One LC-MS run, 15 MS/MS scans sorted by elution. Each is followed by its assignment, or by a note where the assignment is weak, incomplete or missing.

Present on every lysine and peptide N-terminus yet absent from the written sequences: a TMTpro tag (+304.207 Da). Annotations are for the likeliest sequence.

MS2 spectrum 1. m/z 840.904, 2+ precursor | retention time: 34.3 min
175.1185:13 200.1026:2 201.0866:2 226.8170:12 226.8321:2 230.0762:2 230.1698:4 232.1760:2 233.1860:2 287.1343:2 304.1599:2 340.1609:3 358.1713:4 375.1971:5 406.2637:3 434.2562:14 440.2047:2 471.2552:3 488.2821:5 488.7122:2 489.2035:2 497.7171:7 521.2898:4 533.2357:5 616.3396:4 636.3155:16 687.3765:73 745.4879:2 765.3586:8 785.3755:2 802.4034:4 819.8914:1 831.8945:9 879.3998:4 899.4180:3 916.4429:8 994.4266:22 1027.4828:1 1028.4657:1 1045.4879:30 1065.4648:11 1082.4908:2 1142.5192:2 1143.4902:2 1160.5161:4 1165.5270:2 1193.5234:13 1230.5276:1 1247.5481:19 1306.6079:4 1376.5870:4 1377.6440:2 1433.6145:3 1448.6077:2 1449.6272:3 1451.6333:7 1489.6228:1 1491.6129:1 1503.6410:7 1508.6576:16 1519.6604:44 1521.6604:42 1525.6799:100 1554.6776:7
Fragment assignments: 687.3765 = y6; 1045.4879 = y9; 994.4266 = b6; 1247.5481 = y11; 636.3155 = b3; 434.2562 = b1; 175.1185 = y1; 1193.5234 = b8; 1065.4648 = b7; 831.8945 = precursor-H2O(2+); 916.4429 = y8; 765.3586 = b4; 375.1971 = y3; 488.2821 = y4; 521.2898 = b2; 879.3998 = b5; 1306.6079 = b9; 1160.5161 = y10; 802.4034 = y7; 358.1713 = y3-NH3; 616.3396 = y5; 406.2637 = a1; 471.2552 = y4-NH3; 899.4180 = y8-NH3; 1377.6440 = b10; 287.1343 = y2-NH3; 304.1599 = y2; 1143.4902 = y10-NH3; 1165.5270 = a8; 200.1026 = int AQ; 201.0866 = int AE; 230.0762 = int ND; 785.3755 = y7-NH3; 1028.4657 = y9-NH3; 1027.4828 = y9-H2O; 1230.5276 = y11-NH3
Proposed peptide: ESDENDAQIAER
Certainty: 0.99
Close rivals: none in contention

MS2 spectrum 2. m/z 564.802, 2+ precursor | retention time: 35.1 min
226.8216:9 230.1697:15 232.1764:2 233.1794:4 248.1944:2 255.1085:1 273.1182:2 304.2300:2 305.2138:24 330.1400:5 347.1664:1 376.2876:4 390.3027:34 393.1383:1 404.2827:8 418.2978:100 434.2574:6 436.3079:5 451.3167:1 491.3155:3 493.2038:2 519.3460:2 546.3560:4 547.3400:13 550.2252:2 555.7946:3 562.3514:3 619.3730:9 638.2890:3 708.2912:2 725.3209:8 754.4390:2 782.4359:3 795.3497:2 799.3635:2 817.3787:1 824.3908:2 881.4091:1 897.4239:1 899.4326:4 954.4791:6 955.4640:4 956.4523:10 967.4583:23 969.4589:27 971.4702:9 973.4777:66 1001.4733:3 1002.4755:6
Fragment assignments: 305.2138 = intact tag; 619.3730 = b4; 725.3209 = y7; 404.2827 = b1; 954.4791 = b7; 330.1400 = y3-NH3; 376.2876 = a1; 638.2890 = y6; 555.7946 = precursor-H2O(2+); 491.3155 = b2; 782.4359 = b5; 562.3514 = b3; 754.4390 = a5; 493.2038 = y4-NH3; 550.2252 = y5-NH3; 708.2912 = y7-NH3; 273.1182 = y2-NH3; 347.1664 = y3
Proposed peptide: VSAGYGDR
Certainty: 0.90
Close rivals: none in contention

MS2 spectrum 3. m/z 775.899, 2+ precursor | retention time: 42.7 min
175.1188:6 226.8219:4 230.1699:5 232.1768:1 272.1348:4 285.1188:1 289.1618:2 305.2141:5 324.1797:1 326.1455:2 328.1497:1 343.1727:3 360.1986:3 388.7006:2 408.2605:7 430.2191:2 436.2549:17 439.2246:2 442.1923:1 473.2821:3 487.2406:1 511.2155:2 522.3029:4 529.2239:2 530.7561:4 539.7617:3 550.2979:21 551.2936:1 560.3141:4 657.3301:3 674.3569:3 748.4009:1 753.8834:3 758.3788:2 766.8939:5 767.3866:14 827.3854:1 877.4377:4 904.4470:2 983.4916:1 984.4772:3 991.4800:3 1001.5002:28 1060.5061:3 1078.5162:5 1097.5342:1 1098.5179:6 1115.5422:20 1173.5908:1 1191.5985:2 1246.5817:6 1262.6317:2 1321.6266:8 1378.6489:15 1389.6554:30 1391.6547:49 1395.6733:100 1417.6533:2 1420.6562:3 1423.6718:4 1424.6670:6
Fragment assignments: 1001.5002 = y9; 550.2979 = b2; 1115.5422 = y10; 436.2549 = b1; 767.3866 = precursor-NH3(2+); 408.2605 = a1; 1098.5179 = y10-NH3; 175.1188 = y1; 305.2141 = intact tag; 1078.5162 = b7; 766.8939 = precursor-H2O(2+); 272.1348 = y2-NH3; 522.3029 = a2; 877.4377 = b5; 560.3141 = y5; 360.1986 = y3; 674.3569 = y6; 343.1727 = y3-NH3; 1060.5061 = b7-H2O; 984.4772 = y9-NH3; 473.2821 = y4; 991.4800 = b6; 657.3301 = y6-NH3; 1191.5985 = b8; 1262.6317 = b9; 904.4470 = y8; 289.1618 = y2; 529.2239 = int PETNS; 758.3788 = b4-H2O; 983.4916 = y9-H2O; 1097.5342 = y10-H2O; 1173.5908 = b8-H2O; 328.1497 = int PET; 442.1923 = int NPET
Proposed peptide: MNPETNSIANR
Certainty: 0.99
Close rivals: none in contention

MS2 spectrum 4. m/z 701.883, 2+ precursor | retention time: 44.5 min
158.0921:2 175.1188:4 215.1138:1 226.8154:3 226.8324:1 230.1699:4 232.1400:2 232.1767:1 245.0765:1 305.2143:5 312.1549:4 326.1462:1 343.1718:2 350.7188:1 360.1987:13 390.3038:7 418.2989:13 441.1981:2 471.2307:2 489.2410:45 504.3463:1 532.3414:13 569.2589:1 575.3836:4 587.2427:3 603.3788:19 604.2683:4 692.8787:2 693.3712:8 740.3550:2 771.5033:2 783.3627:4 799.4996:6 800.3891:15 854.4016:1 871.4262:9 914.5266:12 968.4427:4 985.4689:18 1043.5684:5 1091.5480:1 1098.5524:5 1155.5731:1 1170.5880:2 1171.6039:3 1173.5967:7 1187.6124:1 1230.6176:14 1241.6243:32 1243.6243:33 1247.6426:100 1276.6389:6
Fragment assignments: 489.2410 = y4; 603.3788 = b3; 985.4689 = y9; 800.3891 = y7; 418.2989 = b1; 360.1987 = y3; 532.3414 = b2; 914.5266 = b6; 871.4262 = y8; 693.3712 = precursor-NH3(2+); 390.3038 = a1; 799.4996 = b5; 305.2143 = intact tag; 1043.5684 = b7; 575.3836 = a3; 968.4427 = y9-NH3; 175.1188 = y1; 312.1549 = int PVD; 604.2683 = y5; 783.3627 = y7-NH3; 587.2427 = y5-NH3; 471.2307 = y4-H2O; 343.1718 = y3-NH3; 441.1981 = int PVDE; 692.8787 = precursor-H2O(2+); 158.0921 = y1-NH3; 771.5033 = a5; 232.1400 = y2; 854.4016 = y8-NH3; 245.0765 = int DE; 569.2589 = int PVDEQ; 215.1138 = y2-NH3; 504.3463 = a2
Proposed peptide: LNAPVDEQGR
Certainty: 0.99
Close rivals: none in contention

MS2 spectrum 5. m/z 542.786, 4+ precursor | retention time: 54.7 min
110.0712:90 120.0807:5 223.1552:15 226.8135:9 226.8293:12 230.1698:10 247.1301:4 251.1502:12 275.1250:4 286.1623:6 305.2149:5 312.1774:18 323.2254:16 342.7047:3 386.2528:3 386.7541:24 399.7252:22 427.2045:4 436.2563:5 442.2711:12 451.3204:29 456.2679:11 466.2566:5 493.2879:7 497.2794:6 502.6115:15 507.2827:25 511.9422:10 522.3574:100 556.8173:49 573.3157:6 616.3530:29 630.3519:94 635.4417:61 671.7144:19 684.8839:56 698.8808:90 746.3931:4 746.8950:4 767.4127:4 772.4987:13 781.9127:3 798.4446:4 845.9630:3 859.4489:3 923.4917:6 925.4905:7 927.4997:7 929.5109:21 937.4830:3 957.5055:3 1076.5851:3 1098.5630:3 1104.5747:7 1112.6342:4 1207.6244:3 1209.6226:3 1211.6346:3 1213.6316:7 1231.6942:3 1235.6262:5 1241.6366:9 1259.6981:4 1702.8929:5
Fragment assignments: 110.0712 = imm. H; 399.7252 = b4(2+); 312.1774 = y2; 442.2711 = b1; 456.2679 = b5(2+); 286.1623 = b2(2+); 305.2149 = intact tag; 120.0807 = imm. F; 427.2045 = y3; 798.4446 = b4; 342.7047 = b3(2+)
Proposed peptide: HELNIVQNNEFVDHR
Certainty: 0.95
Close rivals: none in contention

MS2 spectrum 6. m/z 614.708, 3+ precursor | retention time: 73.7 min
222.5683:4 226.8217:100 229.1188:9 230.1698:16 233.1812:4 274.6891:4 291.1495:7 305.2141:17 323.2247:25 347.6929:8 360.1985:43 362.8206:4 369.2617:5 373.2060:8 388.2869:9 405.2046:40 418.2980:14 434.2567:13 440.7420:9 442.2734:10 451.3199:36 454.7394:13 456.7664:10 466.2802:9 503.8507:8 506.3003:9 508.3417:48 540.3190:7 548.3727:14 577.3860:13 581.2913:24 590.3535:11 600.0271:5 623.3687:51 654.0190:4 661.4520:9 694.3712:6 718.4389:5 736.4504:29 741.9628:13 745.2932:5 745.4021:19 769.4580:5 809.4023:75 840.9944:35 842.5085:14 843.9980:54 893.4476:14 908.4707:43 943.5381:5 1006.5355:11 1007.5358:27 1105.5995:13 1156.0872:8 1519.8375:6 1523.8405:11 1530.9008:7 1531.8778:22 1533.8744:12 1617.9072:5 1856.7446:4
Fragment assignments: 360.1985 = y4; 305.2141 = intact tag; 893.4476 = y9; 577.3860 = b5(2+); 741.9628 = b8(2+); 1105.5995 = y11; 1006.5355 = y10; 503.8507 = b4(2+); 369.2617 = b1(2+)
Proposed peptide: KVLGFITDAGGR
Certainty: 0.90
Close rivals: none in contention
Probable second peptide in the scan: EM(ox)LDVVVIDGK (3+), giving 451.3199 = y1; 508.3417 = y2; 581.2913 = b2; 623.3687 = y3; 736.4504 = y4; 809.4023 = b4; 908.4707 = b5; 1007.5358 = b6

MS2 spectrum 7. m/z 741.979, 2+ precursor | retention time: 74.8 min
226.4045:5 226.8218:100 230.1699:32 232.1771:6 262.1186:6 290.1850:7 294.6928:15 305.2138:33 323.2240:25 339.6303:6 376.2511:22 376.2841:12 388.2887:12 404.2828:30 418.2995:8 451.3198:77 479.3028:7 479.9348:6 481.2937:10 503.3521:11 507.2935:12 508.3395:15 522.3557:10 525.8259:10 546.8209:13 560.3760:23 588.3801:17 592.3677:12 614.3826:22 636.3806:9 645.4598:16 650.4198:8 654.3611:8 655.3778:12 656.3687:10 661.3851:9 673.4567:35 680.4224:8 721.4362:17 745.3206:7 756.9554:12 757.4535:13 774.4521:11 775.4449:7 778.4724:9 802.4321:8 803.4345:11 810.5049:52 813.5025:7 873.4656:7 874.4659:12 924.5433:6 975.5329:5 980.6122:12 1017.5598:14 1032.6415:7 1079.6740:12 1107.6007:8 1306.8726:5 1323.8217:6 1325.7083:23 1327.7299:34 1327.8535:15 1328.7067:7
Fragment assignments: 451.3198 = y1; 810.5049 = y4; 673.4567 = b4; 305.2138 = intact tag; 404.2828 = b1; 560.3760 = b3; 614.3826 = y2; 645.4598 = a4; 1079.6740 = y7; 376.2841 = a1; 980.6122 = y6; 503.3521 = b2; 1032.6415 = b7
Proposed peptide: VVGLPVYK
Certainty: 0.99
Close rivals: none in contention

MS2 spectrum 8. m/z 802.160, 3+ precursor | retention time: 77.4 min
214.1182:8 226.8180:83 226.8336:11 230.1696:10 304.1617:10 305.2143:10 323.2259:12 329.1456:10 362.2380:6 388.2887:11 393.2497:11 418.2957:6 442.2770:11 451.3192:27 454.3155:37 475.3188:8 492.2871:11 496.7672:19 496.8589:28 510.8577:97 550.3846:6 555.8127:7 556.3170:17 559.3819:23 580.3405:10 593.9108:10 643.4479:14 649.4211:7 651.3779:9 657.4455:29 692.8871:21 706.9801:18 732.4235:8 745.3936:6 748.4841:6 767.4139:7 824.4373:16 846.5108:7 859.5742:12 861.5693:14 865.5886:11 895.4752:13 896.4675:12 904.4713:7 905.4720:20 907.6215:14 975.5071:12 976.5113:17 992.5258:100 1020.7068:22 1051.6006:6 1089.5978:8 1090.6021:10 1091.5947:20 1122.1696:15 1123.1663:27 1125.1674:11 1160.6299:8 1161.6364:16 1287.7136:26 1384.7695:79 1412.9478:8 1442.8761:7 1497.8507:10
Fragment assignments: 992.5258 = y10; 510.8577 = b4(2+); 1384.7695 = y14; 454.3155 = b3(2+); 657.4455 = b7(2+); 1287.7136 = y13; 559.3819 = b5(2+); 1020.7068 = b4; 692.8871 = y14(2+); 1091.5947 = y11; 496.7672 = y10(2+); 706.9801 = b8(2+); 556.3170 = y5; 824.4373 = y8; 643.4479 = int KLP; 907.6215 = b3; 895.4752 = y9; 975.5071 = y10-NH3; 442.2770 = y4; 393.2497 = int PPVV; 305.2143 = intact tag; 1497.8507 = y15; 475.3188 = b2; 1412.9478 = b8; 767.4139 = y7; 362.2380 = b1
Proposed peptide: GIKLPPVVPAGPNNPLGR
Certainty: 0.99
Close rivals: none in contention

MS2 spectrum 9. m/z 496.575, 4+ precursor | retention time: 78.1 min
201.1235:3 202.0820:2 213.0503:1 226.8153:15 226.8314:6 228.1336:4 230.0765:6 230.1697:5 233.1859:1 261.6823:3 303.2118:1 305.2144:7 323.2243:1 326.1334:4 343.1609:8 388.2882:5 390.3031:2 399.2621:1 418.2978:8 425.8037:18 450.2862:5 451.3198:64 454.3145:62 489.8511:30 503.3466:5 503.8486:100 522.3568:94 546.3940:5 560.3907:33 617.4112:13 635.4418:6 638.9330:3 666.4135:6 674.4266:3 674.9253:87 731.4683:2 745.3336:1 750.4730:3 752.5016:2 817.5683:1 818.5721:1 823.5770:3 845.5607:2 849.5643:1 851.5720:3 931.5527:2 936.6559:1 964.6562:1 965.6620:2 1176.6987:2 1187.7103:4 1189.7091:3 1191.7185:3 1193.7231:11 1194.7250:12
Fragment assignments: 503.8486 = b4(2+); 522.3568 = y2; 674.9253 = b7(2+); 451.3198 = y1; 454.3145 = b3(2+); 560.3907 = b5(2+); 425.8037 = b2(2+); 617.4112 = b6(2+); 418.2978 = b1; 343.1609 = int LND; 305.2144 = intact tag; 666.4135 = b7-NH3(2+); 230.0765 = int ND; 635.4418 = y3; 228.1336 = int LN; 261.6823 = y2(2+); 750.4730 = y4; 390.3031 = a1; 731.4683 = b8(2+); 202.0820 = int ND-CO
Proposed peptide: LKGVLNDLAK
Certainty: 0.99
Close rivals: none in contention

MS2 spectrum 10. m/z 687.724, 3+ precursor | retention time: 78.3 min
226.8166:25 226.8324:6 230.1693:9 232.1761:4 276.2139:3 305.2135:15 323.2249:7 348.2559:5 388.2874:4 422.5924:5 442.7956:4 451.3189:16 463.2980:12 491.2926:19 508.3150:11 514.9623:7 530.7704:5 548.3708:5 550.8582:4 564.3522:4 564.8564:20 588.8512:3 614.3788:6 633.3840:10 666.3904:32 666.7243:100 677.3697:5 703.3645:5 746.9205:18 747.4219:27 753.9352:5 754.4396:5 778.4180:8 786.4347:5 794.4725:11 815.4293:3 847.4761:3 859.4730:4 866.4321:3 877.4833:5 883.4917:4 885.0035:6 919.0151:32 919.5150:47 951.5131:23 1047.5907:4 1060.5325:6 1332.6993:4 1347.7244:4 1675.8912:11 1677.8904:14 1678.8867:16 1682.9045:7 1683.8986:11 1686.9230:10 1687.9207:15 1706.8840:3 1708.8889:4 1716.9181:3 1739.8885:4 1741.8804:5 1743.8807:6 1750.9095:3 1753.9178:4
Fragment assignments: 666.3904 = precursor-CH4SO(3+); 491.2926 = b1; 451.3189 = y1; 305.2135 = intact tag; 463.2980 = a1; 794.4725 = y4-CH4SO; 778.4180 = b3; 614.3788 = y2; 677.3697 = b2; 877.4833 = b4; 1047.5907 = b6; 859.4730 = b4-H2O
Proposed peptide: WWTVGIRPM(ox)YK
Certainty: 0.90
Close rivals: none in contention

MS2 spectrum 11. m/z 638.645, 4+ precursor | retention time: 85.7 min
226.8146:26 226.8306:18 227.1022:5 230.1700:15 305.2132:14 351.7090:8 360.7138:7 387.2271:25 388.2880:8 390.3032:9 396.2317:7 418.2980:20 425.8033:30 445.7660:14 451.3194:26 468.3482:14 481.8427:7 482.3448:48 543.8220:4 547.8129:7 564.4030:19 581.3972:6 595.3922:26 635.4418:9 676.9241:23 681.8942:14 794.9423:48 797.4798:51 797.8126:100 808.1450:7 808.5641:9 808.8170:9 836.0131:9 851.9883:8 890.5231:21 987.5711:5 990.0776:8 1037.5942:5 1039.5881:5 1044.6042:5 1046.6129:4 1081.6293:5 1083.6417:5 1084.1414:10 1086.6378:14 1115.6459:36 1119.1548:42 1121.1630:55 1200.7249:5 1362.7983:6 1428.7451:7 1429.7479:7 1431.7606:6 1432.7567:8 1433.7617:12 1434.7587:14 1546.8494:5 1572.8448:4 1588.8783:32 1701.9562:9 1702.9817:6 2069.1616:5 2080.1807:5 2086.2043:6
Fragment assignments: 794.9423 = y11(2+); 482.3448 = b3(2+); 1588.8783 = y11; 425.8033 = b2(2+); 595.3922 = b5(2+); 676.9241 = b6(2+); 418.2980 = b1; 305.2132 = intact tag; 1086.6378 = y7; 681.8942 = y9(2+); 1701.9562 = y12; 390.3032 = a1; 543.8220 = y7(2+)
Proposed peptide: IKLPEYLGFFAGKR
Certainty: 0.90
Close rivals: none in contention

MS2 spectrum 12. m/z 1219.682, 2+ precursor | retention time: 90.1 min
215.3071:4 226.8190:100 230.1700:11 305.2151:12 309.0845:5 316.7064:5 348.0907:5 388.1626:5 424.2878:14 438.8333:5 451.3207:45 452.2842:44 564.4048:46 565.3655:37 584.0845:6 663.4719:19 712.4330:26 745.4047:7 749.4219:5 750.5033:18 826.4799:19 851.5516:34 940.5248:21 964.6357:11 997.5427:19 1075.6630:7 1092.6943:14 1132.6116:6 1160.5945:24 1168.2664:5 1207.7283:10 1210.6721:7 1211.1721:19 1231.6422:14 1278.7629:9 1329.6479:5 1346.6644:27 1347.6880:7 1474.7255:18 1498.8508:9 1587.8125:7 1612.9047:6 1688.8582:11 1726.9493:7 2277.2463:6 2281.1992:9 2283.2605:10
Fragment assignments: 564.4048 = y2; 451.3207 = y1; 452.2842 = b1; 565.3655 = b2; 851.5516 = y5; 1346.6644 = b9; 712.4330 = b3; 1160.5945 = b7; 940.5248 = b5; 663.4719 = y3; 826.4799 = b4; 1211.1721 = precursor-NH3(2+); 997.5427 = b6; 1474.7255 = b10; 750.5033 = y4; 1231.6422 = b8; 1092.6943 = y7; 424.2878 = a1; 305.2151 = intact tag; 964.6357 = y6; 1688.8582 = b12; 1207.7283 = y8; 1498.8508 = y11; 1278.7629 = y9; 1210.6721 = precursor-H2O(2+); 1587.8125 = b11; 1726.9493 = y13; 1075.6630 = y7-NH3; 1612.9047 = y12; 1132.6116 = a7; 1329.6479 = b9-NH3
Proposed peptide: FLFNNGYADQITSVLK
Certainty: 0.99
Close rivals: none in contention

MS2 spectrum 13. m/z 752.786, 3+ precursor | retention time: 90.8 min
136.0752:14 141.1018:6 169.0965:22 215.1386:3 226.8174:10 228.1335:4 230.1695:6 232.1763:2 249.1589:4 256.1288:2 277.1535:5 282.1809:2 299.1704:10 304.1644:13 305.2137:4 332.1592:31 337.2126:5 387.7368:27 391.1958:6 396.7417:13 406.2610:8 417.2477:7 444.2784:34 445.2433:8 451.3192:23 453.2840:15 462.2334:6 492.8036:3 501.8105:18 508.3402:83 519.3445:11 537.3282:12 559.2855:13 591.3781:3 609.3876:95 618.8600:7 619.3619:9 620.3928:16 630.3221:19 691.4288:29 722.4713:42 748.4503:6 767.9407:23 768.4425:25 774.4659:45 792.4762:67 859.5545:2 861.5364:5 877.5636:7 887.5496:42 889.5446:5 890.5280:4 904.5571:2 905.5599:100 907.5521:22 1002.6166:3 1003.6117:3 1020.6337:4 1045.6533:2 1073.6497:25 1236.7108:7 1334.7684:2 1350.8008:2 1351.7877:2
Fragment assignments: 905.5599 = b6; 609.3876 = y3; 508.3402 = y2; 792.4762 = b5; 774.4659 = b5-H2O; 722.4713 = y4; 887.5496 = b6-H2O; 332.1592 = int PAY; 691.4288 = b4; 1073.6497 = b8; 451.3192 = y1; 907.5521 = y6; 169.0965 = int PA; 630.3221 = int PAYLNA; 501.8105 = y7-H2O(2+); 620.3928 = b3; 136.0752 = imm. Y; 559.2855 = int PAYLN; 519.3445 = b2; 299.1704 = int LNA; 619.3619 = y9-NH3(2+); 445.2433 = int LPAY; 406.2610 = b1; 618.8600 = y9-H2O(2+); 877.5636 = a6; 1236.7108 = b9; 141.1018 = int PA-CO; 462.2334 = int AYLN; 391.1958 = int YLN; 889.5446 = y6-H2O; 277.1535 = int YL; 228.1335 = int LN; 890.5280 = y6-NH3; 305.2137 = intact tag; 1020.6337 = y7; 249.1589 = int YL-CO; 1003.6117 = y7-NH3; 591.3781 = y3-H2O; 1002.6166 = b7; 215.1386 = int LT; 1351.7877 = y10; 282.1809 = int LPA; 1045.6533 = a8; 1334.7684 = y10-NH3
Proposed peptide: TLTATLPAYLNALTGK
Certainty: 0.99
Close rivals: none in contention

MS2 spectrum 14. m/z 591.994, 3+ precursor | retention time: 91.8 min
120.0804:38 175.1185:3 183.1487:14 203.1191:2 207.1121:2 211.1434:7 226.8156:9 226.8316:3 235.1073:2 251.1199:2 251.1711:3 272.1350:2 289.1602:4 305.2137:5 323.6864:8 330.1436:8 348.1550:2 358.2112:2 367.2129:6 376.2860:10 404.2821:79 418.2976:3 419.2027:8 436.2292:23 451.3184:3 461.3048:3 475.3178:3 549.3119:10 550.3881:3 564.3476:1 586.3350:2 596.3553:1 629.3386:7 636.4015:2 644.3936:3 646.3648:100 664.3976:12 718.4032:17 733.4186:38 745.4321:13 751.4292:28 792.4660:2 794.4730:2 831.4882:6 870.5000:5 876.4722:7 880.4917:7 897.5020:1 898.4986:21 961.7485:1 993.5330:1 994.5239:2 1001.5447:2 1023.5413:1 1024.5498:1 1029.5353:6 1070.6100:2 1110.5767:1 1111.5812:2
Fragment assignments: 646.3648 = y6; 404.2821 = b1; 120.0804 = imm. F; 733.4186 = b4-H2O; 751.4292 = b4; 436.2292 = y4; 898.4986 = b5; 183.1487 = int PI-CO; 745.4321 = y7; 664.3976 = b3; 549.3119 = y5; 376.2860 = a1; 330.1436 = int PYS-H2O; 323.6864 = y6(2+); 419.2027 = y4-NH3; 211.1434 = int PI; 880.4917 = b5-H2O; 629.3386 = y6-NH3; 876.4722 = y8; 1029.5353 = b6; 305.2137 = intact tag; 870.5000 = a5; 289.1602 = y3; 175.1185 = y1; 272.1350 = y3-NH3; 636.4015 = a3; 358.2112 = int PIF; 235.1073 = int SF; 207.1121 = int SF-CO; 348.1550 = int PYS; 1111.5812 = y10 M+1; 1001.5447 = a6; 1110.5767 = y10; 1024.5498 = y9 M+1; 1023.5413 = y9
Proposed peptide: VPYSFMVPIFGGR
Certainty: 0.65
Close rivals: VPYSFMVPLFGGR (prob. 0.30)
The sequence fits with Ile and with Leu.

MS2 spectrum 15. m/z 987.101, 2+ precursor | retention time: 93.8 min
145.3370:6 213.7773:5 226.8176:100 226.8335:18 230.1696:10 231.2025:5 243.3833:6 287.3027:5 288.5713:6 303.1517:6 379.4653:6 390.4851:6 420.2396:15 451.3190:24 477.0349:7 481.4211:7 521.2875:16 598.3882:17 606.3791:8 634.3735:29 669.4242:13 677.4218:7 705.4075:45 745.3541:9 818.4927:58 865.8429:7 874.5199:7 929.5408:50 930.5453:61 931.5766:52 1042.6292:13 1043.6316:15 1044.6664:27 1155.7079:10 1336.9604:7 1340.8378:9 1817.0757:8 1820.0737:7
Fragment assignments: 818.4927 = b5; 931.5766 = b6; 929.5408 = y5; 705.4075 = b4; 634.3735 = b3; 1044.6664 = b7; 451.3190 = y1; 598.3882 = y2; 521.2875 = b2; 420.2396 = b1; 1043.6316 = y6 M+1; 1042.6292 = y6; 669.4242 = y3; 1155.7079 = y7; 606.3791 = a3
Proposed peptide: DTLAILLPYAFK
Certainty: 0.99
Close rivals: none in contention

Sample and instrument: Enzymatic digestion was performed using trypsin. The instrument in this experiment was Orbitrap Fusion Lumos.